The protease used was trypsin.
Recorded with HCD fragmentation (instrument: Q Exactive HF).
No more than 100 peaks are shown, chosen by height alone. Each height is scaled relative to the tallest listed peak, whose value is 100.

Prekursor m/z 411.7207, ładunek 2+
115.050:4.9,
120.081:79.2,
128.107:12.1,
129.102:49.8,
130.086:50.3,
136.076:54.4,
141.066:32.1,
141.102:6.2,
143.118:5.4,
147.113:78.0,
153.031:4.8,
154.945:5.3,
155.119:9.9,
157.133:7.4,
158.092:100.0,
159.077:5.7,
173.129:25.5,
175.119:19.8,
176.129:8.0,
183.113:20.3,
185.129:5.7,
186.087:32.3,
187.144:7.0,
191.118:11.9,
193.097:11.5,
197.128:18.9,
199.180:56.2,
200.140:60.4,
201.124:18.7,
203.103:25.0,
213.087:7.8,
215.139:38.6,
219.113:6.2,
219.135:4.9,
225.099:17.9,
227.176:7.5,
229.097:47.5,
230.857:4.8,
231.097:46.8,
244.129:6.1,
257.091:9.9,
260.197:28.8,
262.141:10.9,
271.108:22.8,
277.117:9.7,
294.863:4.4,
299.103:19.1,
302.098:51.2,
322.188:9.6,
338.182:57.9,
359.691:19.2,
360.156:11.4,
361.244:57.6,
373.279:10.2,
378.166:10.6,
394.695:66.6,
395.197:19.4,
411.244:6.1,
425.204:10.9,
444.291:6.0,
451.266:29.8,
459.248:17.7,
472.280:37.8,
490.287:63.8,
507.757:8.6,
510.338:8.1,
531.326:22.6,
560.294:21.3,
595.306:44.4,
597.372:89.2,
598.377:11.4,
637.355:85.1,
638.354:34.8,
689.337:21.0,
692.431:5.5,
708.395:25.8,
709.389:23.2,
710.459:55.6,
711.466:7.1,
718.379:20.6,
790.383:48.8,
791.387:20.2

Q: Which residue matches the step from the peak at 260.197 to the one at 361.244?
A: Gap 101.047: threonine (T), residue mass 101.048.

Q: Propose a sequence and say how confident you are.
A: NAFETIK, 99%

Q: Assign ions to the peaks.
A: 158.092 -> a2; 637.355 -> y5; 120.081 -> immonium F; 147.113 -> y1; 490.287 -> y4; 361.244 -> y3; 130.086 -> y1-NH3; 129.102 -> y1-H2O; 472.280 -> y4-H2O; 638.354 -> y5 13C; 186.087 -> b2; 260.197 -> y2; 708.395 -> y6; 360.156 -> internal FET-H2O; 378.166 -> internal FET
Probable second peptide in the scan: VTEITETHFR (3+), giving 175.119 -> y1; 201.124 -> b2; 322.188 -> y2; 459.248 -> y3; 560.294 -> y4; 689.337 -> y5; 790.383 -> y6